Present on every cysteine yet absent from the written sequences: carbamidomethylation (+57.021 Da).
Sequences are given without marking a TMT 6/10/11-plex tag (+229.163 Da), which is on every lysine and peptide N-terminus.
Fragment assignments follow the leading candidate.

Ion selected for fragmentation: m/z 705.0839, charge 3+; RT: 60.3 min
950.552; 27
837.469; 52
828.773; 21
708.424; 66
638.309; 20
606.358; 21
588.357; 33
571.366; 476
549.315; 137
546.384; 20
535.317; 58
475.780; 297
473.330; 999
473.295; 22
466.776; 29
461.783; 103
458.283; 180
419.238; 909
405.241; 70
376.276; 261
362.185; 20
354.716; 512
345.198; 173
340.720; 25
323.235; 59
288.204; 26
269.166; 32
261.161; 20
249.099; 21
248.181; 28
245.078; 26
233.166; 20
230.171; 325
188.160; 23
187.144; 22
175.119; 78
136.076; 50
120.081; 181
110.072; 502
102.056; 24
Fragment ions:
mz,ion
102.056,immonium E
110.072,immonium H
120.081,immonium F
230.171,intact tag
233.166,int. LF-CO
261.161,int. LF
345.198,b1
354.716,b4 2+
376.276,y1
419.238,b5 2+
458.283,b2
466.776,b6-H2O 2+
473.330,y2
475.780,b6 2+
549.315,b7 2+
571.366,b3
588.357,y3
708.424,b4
837.469,b5
950.552,b6
Top candidate: N(deam)IIHELFLTTLDPK, almost certain
Mods: deamidation on N1 | Formula: C93[13C]8H163N19[15N]2O27 | Calculated monoisotopic mass: 2112.2236 Da | Error: +2.9 ppm | Explained intensity: 88% | Bond coverage: 10 of 13 | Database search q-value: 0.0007

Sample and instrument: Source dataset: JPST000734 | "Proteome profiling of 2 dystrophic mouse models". Species of origin: Mus musculus. Sample conditions: strain: C57BL/6 background; material: tibialis anterior muscle; health: mixed: healthy and Duchenne muscular dystrophy models; multiplexed genotypes: wild type, mdx, mdx52 (3 mice each); fraction: IEF fraction 41. Peptides were produced with trypsin as the protease. Fragmentation by HCD; spectra measured on Q Exactive.